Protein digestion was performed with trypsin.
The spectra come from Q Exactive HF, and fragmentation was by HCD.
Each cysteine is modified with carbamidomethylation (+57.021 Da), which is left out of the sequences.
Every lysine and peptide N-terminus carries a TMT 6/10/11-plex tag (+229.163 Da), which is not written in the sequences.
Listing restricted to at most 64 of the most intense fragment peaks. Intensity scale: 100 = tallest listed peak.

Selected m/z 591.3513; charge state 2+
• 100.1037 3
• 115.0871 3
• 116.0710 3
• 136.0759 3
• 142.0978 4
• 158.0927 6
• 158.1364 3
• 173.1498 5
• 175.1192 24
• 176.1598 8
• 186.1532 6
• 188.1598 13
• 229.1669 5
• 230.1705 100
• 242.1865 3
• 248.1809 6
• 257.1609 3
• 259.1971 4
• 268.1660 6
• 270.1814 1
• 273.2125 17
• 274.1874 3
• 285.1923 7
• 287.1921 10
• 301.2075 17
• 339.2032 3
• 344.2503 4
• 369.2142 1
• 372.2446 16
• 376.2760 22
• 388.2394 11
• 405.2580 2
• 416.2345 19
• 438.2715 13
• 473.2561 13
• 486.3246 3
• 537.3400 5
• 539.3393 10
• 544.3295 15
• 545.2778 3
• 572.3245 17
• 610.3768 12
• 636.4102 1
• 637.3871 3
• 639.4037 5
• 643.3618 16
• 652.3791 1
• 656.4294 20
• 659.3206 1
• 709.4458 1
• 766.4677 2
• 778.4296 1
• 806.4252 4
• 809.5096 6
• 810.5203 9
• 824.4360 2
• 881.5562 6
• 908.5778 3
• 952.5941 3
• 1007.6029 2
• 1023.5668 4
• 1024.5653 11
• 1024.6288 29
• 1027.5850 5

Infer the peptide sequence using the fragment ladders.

The precursor at m/z 591.3513, charge 2+, has a neutral mass of 1180.688 Da.

y ions read from the C-terminal end; the starting point is water plus a proton (19.018):
y1 376.2760: +357.2582 = K(+229.16)
y2 539.3393: +163.0633 = Y
y3 610.3768: +71.0375 = A
y4 709.4458: +99.0690 = V
y5 766.4677: +57.0219 = G
The last y ion falls 415.23 short of MH+, which corresponds to maybe W, or A + D, or E + G, after taking off the terminal +229.16; order not shown

b ladder as read from the N-terminus, with a proton (1.007) as the base:
b1 287.1921: +286.1848 = G with the terminal +229.16
b2 416.2345: +129.0424 = E
b3 473.2561: +57.0216 = G
b4 572.3245: +99.0684 = V
b5 643.3618: +71.0373 = A
b6 806.4252: +163.0634 = Y
From the final b ion to the whole peptide (MH+ minus water): 357.26 = K(+229.16)

The peptide GEGVAYK is the match, with a theoretical mass of 1180.686 Da.

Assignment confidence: 99%
Marked peaks: 376.2760 is y1; 539.3393 is y2; 610.3768 is y3; 709.4458 is y4; 766.4677 is y5; 287.1921 is b1; 416.2345 is b2; 473.2561 is b3; 572.3245 is b4; 643.3618 is b5; 806.4252 is b6; 259.1971 is a1; 388.2394 is a2; 544.3295 is a4; 778.4296 is a6; 136.0759 is imm Y; 230.1705 is cleaved tag